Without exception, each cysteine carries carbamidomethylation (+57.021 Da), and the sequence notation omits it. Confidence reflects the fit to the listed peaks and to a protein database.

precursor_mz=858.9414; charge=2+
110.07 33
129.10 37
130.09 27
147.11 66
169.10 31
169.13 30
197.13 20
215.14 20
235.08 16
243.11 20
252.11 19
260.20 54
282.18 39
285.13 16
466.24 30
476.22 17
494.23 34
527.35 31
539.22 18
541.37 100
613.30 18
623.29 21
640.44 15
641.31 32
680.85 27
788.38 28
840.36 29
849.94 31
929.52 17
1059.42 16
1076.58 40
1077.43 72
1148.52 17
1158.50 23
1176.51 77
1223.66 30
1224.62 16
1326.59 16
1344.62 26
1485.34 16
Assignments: y1+ 147.11, y2+ 260.20, y5+ 541.37, y6+ 640.44, y8+ 929.52, y9+ 1076.58, y10+ 1223.66, y11++ 680.85, b4+ 494.23, b5+ 641.31, b6+ 788.38, b8+ 1077.43, b8++ 539.22, b9+ 1176.51, b11+ 1344.62, y1-H2O+ 129.10, y1-NH3+ 130.09, b4-H2O+ 476.22, b5-H2O+ 623.29, b8-H2O+ 1059.42, b9-H2O+ 1158.50, b11-H2O+ 1326.59, a2+ 215.14, a4+ 466.24, a5+ 613.30, a9+ 1148.52, parent-H2O++ 849.94, int(PA) 169.10, int(VP-CO) 169.13, int(VP) 197.13, int(NH) 252.11, int(PAL) 282.18, int(HF) 285.13, imm(H) 110.07
Peptide matches:
1) EINHFFCEVPALLK, probability 99%
Mods: only the fixed ones | Calculated monoisotopic mass: 1715.8705 Da | Matched intensity: 90% | Cleavages seen: 9 of 13 | Precursor neutral mass: 1715.868 Da | Stretches of unproven order: E1-N3, C7-E8, P10-A11

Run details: Sample conditions: run type: standard. Fragmentation by HCD. Origin: chemical peptide synthesis.